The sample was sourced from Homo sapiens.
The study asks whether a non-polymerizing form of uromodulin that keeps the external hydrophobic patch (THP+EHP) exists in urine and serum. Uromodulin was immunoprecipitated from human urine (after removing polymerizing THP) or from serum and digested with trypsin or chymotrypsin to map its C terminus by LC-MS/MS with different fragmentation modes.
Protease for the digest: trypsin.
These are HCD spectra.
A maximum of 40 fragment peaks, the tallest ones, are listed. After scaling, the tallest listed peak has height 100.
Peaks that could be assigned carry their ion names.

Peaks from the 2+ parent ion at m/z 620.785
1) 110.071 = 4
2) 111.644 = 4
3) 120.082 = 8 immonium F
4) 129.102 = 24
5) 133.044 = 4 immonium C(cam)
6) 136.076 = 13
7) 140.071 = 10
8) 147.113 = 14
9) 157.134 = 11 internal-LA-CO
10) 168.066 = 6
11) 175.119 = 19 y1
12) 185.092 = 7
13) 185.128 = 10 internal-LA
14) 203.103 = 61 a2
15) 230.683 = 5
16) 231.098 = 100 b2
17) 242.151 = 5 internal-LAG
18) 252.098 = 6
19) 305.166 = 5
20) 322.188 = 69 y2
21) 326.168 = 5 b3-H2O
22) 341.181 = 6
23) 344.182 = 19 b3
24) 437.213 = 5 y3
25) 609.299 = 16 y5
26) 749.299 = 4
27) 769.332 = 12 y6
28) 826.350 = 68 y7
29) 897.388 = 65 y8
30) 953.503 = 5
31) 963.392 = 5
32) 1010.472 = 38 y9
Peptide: TELAGC[+57.0215]TADFR (0.99)
Theoretical neutral mass: 1239.5554 Da
Bonds covered: 8 of 10
Source protein: Vesicular integral-membrane protein VIP36 (LMAN2, Q12907)
Observed mass: 1239.555 Da
Peptide ends: one end was not made by the enzyme
Order taken from the database: T1-E2, T7-A8